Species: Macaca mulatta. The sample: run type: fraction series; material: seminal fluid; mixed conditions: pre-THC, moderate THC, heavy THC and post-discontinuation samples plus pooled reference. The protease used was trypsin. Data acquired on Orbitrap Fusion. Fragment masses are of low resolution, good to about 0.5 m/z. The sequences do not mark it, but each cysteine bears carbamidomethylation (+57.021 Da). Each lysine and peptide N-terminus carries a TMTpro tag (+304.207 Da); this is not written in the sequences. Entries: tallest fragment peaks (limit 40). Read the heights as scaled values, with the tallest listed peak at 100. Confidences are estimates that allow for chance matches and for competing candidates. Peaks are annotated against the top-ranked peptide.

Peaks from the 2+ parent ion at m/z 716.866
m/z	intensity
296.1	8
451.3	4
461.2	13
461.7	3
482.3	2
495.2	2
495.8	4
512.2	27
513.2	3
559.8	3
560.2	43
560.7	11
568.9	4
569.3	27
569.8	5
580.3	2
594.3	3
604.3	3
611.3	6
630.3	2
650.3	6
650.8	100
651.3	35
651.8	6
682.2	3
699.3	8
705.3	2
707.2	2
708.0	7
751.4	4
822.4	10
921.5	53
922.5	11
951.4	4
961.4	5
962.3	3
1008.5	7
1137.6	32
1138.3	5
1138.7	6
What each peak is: 296.1 [y2], 512.2 [y4], 611.3 [y5], 682.2 [y6], 604.3 [b3], 751.4 [b4], 822.4 [b5], 921.5 [b6], 1008.5 [b7], 1137.6 [b8], 495.2 [y4-NH3], 594.3 [y5-NH3], 461.2 [a2], 708.0 [prec-H2O++], 513.2 [y4 iso1], 922.5 [b6 iso1]
What it could be:
* ALDFAVSEYN: 99%
Modified residues: only the fixed ones | Calculated mass: 1431.7207 Da | Bond coverage: 6 of 9 | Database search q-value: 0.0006 | Source protein: Cystatin-C (CST3, O19092) | Location: 52-61 | Species: Macaca mulatta | Measured neutral mass: 1431.717 Da | Peptide ends: one end was not made by the enzyme